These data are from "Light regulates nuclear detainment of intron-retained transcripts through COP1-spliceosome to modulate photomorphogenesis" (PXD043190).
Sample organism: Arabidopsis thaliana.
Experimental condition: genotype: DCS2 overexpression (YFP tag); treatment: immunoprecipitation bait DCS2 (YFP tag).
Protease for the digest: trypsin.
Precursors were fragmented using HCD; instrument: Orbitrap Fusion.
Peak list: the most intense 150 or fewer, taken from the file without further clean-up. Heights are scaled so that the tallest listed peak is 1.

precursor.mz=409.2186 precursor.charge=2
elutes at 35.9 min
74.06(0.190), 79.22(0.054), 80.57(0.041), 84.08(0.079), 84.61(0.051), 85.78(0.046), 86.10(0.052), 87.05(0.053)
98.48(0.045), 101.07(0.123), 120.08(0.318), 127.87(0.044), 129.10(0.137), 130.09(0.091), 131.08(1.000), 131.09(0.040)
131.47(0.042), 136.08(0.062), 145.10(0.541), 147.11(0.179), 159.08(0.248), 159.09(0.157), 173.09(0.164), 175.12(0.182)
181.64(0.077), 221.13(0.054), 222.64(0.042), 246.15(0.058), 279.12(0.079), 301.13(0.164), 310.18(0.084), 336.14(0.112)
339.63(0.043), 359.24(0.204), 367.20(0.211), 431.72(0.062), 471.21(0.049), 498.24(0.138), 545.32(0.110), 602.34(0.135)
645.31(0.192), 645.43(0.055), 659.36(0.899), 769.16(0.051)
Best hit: SAGGWLAR
Match probability: 99%
PTMs: none
Molecular formula: C36H56N12O10
Calculated monoisotopic mass: 816.4242 Da
Error: -1.9 ppm
Explained intensity: 47%
Bond coverage: 6 of 7
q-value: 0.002
Observed mass: 816.423 Da
Termini: one end was not made by the enzyme
Order taken from the database: S1-A2
Labelled peaks: 175.12 = y1 +R, 246.15 = y2 +A, 359.24 = y3 +L, 545.32 = y4 +W, 602.34 = y5 +G, 659.36 = y6 +G, 159.08 = b2 +SA, 131.08 = a2, 301.13 = internal GGW, 86.10 = imm(L/I), 159.09 = imm(W)